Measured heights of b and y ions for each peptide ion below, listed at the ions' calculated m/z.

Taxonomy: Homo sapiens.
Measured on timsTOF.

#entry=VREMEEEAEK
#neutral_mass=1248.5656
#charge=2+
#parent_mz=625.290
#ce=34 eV
256.177 <69> = b2
276.155 <44> = y2
347.193 <79> = y3
385.219 <36> = b3
476.235 <15> = y4
516.260 <13> = b4
605.278 <94> = y5
645.302 <40> = b5
774.345 <72> = b6
903.388 <100> = b7
974.425 <25> = b8
994.403 <38> = y8
1103.467 <66> = b9
//

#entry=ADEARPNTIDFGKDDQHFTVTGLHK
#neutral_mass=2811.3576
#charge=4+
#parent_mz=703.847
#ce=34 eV
284.172 <60> = y2
316.114 <42> = b3
428.201 <46> = b8(2+)
451.758 <10> = y8(2+)
454.277 <36> = y4
484.743 <100> = b9(2+)
520.288 <64> = y9(2+)
543.252 <37> = b5
555.325 <29> = y5
584.317 <25> = y10(2+)
615.791 <38> = b11(2+)
641.831 <49> = y11(2+)
654.393 <28> = y6
699.344 <49> = y12(2+)
754.348 <55> = b7
755.441 <57> = y7
763.392 <37> = y13(2+)
765.863 <46> = b14(2+)
791.902 <56> = y14(2+)
823.376 <81> = b15(2+)
855.396 <64> = b8
887.406 <48> = b16(2+)
902.509 <54> = y8
922.950 <59> = y16(2+)
955.935 <45> = b17(2+)
968.480 <44> = b9
1029.469 <29> = b18(2+)
1083.506 <6> = b10
1230.575 <19> = b11
//

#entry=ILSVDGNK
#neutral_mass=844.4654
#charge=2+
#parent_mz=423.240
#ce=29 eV
261.156 <99> = y2
314.207 <43> = b3
318.177 <46> = y3
433.204 <17> = y4
532.273 <17> = y5
619.305 <100> = y6
732.389 <44> = y7
//

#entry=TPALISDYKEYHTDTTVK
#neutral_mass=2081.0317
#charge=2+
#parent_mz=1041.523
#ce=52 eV
270.145 <100> = b3
383.229 <63> = b4
448.277 <31> = y4
563.304 <58> = y5
583.345 <87> = b6
664.351 <62> = y6
698.372 <93> = b7
801.410 <31> = y7
861.435 <48> = b8
964.473 <86> = y8
1384.674 <24> = y11
1418.695 <62> = b12
//

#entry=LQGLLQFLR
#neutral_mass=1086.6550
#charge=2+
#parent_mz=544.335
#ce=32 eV
435.271 <16> = y3
563.330 <53> = y4
676.414 <41> = y5
789.498 <7> = y6
846.520 <100> = y7
974.578 <42> = y8
//

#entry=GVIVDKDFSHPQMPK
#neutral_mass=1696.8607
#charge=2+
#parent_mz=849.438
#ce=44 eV
244.166 <30> = y2
270.181 <23> = b3
369.250 <19> = b4
375.206 <12> = y3
484.277 <14> = b5
503.265 <14> = y4
600.317 <100> = y5
612.372 <23> = b6
727.398 <26> = b7
737.376 <34> = y6
824.408 <21> = y7
874.467 <13> = b8
961.499 <5> = b9
971.477 <9> = y8
1086.504 <14> = y9
1098.558 <8> = b10
1214.599 <19> = y10
1323.669 <13> = b12
1329.626 <21> = y11
1428.694 <5> = y12
1454.710 <5> = b13
//

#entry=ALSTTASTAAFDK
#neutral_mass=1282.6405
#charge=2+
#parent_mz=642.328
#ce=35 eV
262.140 <56> = y2
272.160 <48> = b3
409.208 <44> = y3
474.256 <24> = b5
480.245 <46> = y4
551.282 <100> = y5
652.330 <47> = y6
739.362 <57> = y7
810.399 <72> = y8
911.447 <35> = y9
1012.495 <31> = y10
1099.527 <7> = y11
1212.611 <18> = y12
//

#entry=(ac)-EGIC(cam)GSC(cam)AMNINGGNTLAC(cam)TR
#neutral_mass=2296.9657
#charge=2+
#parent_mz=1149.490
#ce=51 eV
436.197 <66> = y3
507.234 <100> = y4
620.318 <46> = y5
721.366 <41> = y6
806.281 <47> = b7
835.409 <45> = y7
892.431 <64> = y8
949.452 <55> = y9
1122.401 <61> = b10
1349.528 <17> = b12
//

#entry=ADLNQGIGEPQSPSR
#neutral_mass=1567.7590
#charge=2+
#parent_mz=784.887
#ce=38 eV
359.204 <41> = y3
414.198 <32> = b4
446.236 <56> = y4
542.257 <72> = b5
599.278 <39> = b6
671.347 <100> = y6
712.362 <27> = b7
769.384 <25> = b8
800.390 <21> = y7
857.411 <77> = y8
1027.517 <46> = y10
1210.570 <32> = b12
//